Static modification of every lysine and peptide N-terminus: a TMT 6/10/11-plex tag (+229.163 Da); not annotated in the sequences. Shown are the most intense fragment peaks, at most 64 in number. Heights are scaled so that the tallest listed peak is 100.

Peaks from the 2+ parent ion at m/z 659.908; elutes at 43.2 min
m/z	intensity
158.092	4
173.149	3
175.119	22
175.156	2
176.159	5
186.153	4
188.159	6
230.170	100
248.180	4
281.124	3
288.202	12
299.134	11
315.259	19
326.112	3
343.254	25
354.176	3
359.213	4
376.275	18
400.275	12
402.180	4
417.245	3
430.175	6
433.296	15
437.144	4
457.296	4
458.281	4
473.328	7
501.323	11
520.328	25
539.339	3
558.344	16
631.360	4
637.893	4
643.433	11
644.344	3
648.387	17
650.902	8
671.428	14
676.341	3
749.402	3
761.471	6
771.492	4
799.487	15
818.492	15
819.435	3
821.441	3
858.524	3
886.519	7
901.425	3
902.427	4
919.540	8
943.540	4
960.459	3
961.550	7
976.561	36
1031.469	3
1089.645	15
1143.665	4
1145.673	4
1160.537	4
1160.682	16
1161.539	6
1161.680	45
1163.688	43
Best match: LGTGLQSGK
ID confidence: confident
Other possibilities: n/a
Modified residues: only the fixed ones
Calculated mass: 1317.8022 Da
Matched intensity: 58%
Bond coverage: 8 of 8
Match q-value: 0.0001
Protein match: Ubiquitin carboxyl-terminal hydrolase (Usp5, Q9VZU7)
Order taken from the database: none
Ions assigned: whole tag 230.170, a1 315.259, b1 343.254, y1 376.275, b2 400.275, y2 433.296, a3 473.328, b3 501.323, y3 520.328, b4 558.344, y4-NH3 631.360, a5 643.433, y4 648.387, parent-H2O++ 650.902, b5 671.428, y5 761.471, a6 771.492, b6 799.487, y6 818.492, a7 858.524, b7 886.519, y7 919.540, b8 943.540, y8 976.561

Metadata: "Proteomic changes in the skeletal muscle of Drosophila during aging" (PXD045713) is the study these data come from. The specimen is from Drosophila melanogaster. Sample details: run type: fraction series; strain: w1118; material: thorax (skeletal muscle), male; mixed conditions: age 1 week and 8 weeks; fraction: 6. Digestion of the proteins employed trypsin. The fragmentation method was HCD, and the measurements were made on Orbitrap Fusion.